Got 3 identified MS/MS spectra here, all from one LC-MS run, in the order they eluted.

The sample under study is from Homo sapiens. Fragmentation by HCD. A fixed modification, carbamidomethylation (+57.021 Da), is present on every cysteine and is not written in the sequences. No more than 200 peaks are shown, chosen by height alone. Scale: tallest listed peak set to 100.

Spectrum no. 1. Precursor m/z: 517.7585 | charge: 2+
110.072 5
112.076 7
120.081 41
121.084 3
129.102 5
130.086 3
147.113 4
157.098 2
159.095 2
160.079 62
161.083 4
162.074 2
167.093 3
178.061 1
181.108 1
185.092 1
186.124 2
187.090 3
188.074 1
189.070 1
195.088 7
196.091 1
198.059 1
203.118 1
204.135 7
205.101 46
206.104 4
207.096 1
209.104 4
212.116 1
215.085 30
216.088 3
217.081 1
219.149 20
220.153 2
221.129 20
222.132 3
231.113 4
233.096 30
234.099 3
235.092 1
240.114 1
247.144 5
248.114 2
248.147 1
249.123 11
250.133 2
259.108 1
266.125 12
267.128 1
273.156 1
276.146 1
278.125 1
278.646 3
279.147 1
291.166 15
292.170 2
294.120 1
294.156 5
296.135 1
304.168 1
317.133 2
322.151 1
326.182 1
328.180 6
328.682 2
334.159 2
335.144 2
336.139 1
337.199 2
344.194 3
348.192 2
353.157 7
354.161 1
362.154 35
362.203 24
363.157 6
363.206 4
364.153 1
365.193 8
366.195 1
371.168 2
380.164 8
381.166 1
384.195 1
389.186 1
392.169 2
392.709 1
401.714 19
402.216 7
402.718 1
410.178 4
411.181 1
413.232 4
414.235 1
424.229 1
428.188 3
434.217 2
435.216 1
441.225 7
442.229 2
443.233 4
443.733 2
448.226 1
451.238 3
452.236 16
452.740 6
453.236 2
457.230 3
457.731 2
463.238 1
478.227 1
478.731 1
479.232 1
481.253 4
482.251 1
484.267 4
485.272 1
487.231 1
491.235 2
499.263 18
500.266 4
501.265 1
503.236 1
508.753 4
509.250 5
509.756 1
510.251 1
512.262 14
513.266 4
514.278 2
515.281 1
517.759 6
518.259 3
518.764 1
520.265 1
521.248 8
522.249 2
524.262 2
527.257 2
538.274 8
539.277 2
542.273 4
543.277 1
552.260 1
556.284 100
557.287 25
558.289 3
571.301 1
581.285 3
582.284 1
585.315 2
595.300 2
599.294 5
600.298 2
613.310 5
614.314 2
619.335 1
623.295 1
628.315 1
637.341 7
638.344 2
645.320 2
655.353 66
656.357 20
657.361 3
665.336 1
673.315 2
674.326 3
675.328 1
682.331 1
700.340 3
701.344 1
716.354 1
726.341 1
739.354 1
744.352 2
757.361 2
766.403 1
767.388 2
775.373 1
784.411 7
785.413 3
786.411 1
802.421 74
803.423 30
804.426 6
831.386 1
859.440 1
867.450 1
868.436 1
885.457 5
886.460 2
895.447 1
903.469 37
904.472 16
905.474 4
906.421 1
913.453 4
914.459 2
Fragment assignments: 147.113 y1, 204.135 y2, 291.166 y3, 362.203 y4, 499.263 y5, 250.133 y5(2+), 556.284 y6, 278.646 y6(2+), 655.353 y7, 328.180 y7(2+), 802.421 y8, 401.714 y8(2+), 903.469 y9, 452.236 y9(2+), 233.096 b2, 380.164 b3, 673.315 b6, 744.352 b7, 831.386 b8, 129.102 y1-H2O, 130.086 y1-NH3, 186.124 y2-H2O, 273.156 y3-H2O, 344.194 y4-H2O, 481.253 y5-H2O, 538.274 y6-H2O, 637.341 y7-H2O, 784.411 y8-H2O, 392.709 y8-H2O(2+), 885.457 y9-H2O, 443.233 y9-H2O(2+), 215.085 b2-H2O, 362.154 b3-H2O, 726.341 b7-H2O, 205.101 a2, 645.320 a6, 716.354 a7, 508.753 p-H2O(2+), 509.250 p-NH3(2+), 517.759 p(2+), 157.098 int(VG), 167.093 int(GH-CO), 181.108 int(HA-CO), 195.088 int(GH), 209.104 int(HA), 219.149 int(FV-CO), 221.129 int(TF-CO), 231.113 int(TF-H2O), 247.144 int(FV), 249.123 int(TF), 266.125 int(GHA), 278.125 int(HAS-H2O), 294.156 int(VGH), 296.135 int(HAS), 304.168 int(FVG), 348.192 int(TFV), 353.157 int(GHAS), 365.193 int(VGHA), 441.225 int(FVGH), 110.072 H immonium, 120.081 F immonium, 121.084 F immonium M+1, 196.091 int(GH) M+1, 206.104 a2 M+1, 216.088 b2-H2O M+1, 220.153 int(FV-CO) M+1, 222.132 int(TF-CO) M+1, 234.099 b2 M+1, 248.147 int(FV) M+1, 267.128 int(GHA) M+1, 279.147 y6(2+) M+1, 292.170 y3 M+1, 328.682 y7(2+) M+1, 354.161 int(GHAS) M+1, 363.157 b3-H2O M+1, 363.206 y4 M+1, 366.195 int(VGHA) M+1, 381.166 b3 M+1, 402.216 y8(2+) M+1, 402.718 y8(2+) M+2, 442.229 int(FVGH) M+1, 443.733 y9-H2O(2+) M+1, 452.740 y9(2+) M+1, 500.266 y5 M+1, 501.265 y5 M+2, 509.756 p-NH3(2+) M+1, 518.259 p(2+) M+1, 518.764 p(2+) M+2, 539.277 y6-H2O M+1, 557.287 y6 M+1, 558.289 y6 M+2, 638.344 y7-H2O M+1, 656.357 y7 M+1, 657.361 y7 M+2, 785.413 y8-H2O M+1, 786.411 y8-H2O M+2, 803.423 y8 M+1, 804.426 y8 M+2, 886.460 y9-H2O M+1, 904.472 y9 M+1, 905.474 y9 M+2
Proposed peptide: MTFVGHASGK - 99%
Mass error: +0.9 ppm

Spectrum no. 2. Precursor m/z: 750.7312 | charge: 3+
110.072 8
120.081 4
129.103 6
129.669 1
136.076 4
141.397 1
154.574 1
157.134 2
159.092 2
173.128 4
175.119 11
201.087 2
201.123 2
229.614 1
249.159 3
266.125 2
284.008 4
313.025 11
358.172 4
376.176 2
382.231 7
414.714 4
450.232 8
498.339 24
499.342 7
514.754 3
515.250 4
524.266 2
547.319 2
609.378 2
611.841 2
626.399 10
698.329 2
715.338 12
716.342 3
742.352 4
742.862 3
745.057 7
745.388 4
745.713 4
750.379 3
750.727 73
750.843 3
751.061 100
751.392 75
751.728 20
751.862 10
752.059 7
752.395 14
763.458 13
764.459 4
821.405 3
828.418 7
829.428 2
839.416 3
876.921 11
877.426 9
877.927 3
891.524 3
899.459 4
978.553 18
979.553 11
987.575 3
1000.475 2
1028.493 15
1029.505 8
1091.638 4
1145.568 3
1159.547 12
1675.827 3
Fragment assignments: 175.119 y1, 498.339 y4, 626.399 y5, 763.458 y6, 382.231 y6(2+), 891.524 y7, 978.553 y8, 1091.638 y9, 611.841 y10(2+), 715.338 b6, 358.172 b6(2+), 828.418 b7, 414.714 b7(2+), 899.459 b8, 450.232 b8(2+), 1028.493 b9, 514.754 b9(2+), 1159.547 b10, 876.921 b15(2+), 609.378 y5-NH3, 745.057 p-NH3(3+), 750.727 p(3+), 173.128 int(LS-CO), 201.087 int(AE), 201.123 int(LS), 266.125 int(QH), 110.072 H immonium, 499.342 y4 M+1, 716.342 b6 M+1, 745.388 p-NH3(3+) M+1, 751.061 p(3+) M+1, 751.392 p(3+) M+2, 751.728 p(3+) M+3, 764.459 y6 M+1, 829.428 b7 M+1, 877.426 b15(2+) M+1, 877.927 b15(2+) M+2, 979.553 y8 M+1, 1029.505 b9 M+1
Proposed peptide: RDSVQEIAEMLSQHQPIIR - 99%
Mass error: +5.8 ppm

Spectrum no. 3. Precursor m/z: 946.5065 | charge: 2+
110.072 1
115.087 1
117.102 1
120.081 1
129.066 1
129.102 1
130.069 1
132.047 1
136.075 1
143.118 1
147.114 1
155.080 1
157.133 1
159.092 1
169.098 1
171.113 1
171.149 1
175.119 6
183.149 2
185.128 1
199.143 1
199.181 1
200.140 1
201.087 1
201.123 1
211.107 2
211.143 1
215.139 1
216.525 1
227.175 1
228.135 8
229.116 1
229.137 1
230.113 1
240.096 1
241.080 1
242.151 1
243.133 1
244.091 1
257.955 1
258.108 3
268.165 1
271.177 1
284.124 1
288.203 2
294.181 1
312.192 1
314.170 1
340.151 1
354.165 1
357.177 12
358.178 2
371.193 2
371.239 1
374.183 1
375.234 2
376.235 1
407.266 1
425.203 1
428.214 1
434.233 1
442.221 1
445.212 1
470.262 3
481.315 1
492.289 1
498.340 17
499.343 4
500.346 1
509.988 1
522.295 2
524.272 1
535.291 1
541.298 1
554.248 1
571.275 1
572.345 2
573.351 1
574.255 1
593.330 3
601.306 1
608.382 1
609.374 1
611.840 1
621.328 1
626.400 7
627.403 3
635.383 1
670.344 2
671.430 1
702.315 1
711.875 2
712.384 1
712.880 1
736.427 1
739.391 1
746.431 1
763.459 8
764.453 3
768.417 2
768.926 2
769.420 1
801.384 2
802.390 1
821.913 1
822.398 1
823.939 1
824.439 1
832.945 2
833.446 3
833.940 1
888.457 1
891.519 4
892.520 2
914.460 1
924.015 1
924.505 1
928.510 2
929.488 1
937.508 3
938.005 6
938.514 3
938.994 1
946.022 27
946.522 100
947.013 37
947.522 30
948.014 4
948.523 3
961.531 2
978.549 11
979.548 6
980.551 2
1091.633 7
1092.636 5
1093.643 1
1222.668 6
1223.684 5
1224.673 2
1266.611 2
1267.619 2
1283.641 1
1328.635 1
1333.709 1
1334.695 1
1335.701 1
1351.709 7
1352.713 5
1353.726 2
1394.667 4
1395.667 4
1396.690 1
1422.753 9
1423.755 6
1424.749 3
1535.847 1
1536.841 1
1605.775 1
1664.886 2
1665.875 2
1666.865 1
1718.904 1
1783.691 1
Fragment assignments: 175.119 y1, 288.203 y2, 498.340 y4, 626.400 y5, 763.459 y6, 891.519 y7, 978.549 y8, 1091.633 y9, 1222.668 y10, 611.840 y10(2+), 1351.709 y11, 1422.753 y12, 711.875 y12(2+), 1535.847 y13, 768.417 y13(2+), 1664.886 y14, 832.945 y14(2+), 228.135 b2, 357.177 b3, 470.262 b4, 541.298 b5, 670.344 b6, 801.384 b7, 914.460 b8, 1266.611 b11, 1394.667 b12, 271.177 y2-NH3, 481.315 y4-NH3, 609.374 y5-NH3, 746.431 y6-NH3, 961.531 y8-NH3, 1333.709 y11-H2O, 1334.695 y11-NH3, 823.939 y14-H2O(2+), 888.457 y15-NH3(2+), 211.107 b2-NH3, 340.151 b3-NH3, 524.272 b5-NH3, 200.140 a2, 937.508 p-H2O(2+), 938.005 p-NH3(2+), 157.133 int(IA-CO), 183.149 int(PI-CO), 185.128 int(IA), 199.181 int(II-CO), 201.087 int(AE), 201.123 int(LS), 211.143 int(PI), 215.139 int(EI-CO), 227.175 int(II), 230.113 int(QE-CO), 240.096 int(QE-H2O), 243.133 int(EI), 258.108 int(QE), 314.170 int(EIA), 371.193 int(QEI), 445.212 int(IAEM), 110.072 H immonium, 229.137 b2 M+1, 358.178 b3 M+1, 499.343 y4 M+1, 500.346 y4 M+2, 627.403 y5 M+1, 768.926 y13(2+) M+1, 802.390 b7 M+1, 824.439 y14-H2O(2+) M+1, 833.446 y14(2+) M+1, 833.940 y14(2+) M+2, 892.520 y7 M+1, 938.514 p-NH3(2+) M+1, 979.548 y8 M+1, 980.551 y8 M+2, 1092.636 y9 M+1, 1093.643 y9 M+2, 1267.619 b11 M+1, 1335.701 y11-NH3 M+1, 1352.713 y11 M+1, 1353.726 y11 M+2, 1395.667 b12 M+1, 1423.755 y12 M+1, 1424.749 y12 M+2, 1536.841 y13 M+1, 1665.875 y14 M+1, 1666.865 y14 M+2
Proposed peptide: VQEIAEMLSQHQPIIR - 99%
Mass error: -0.1 ppm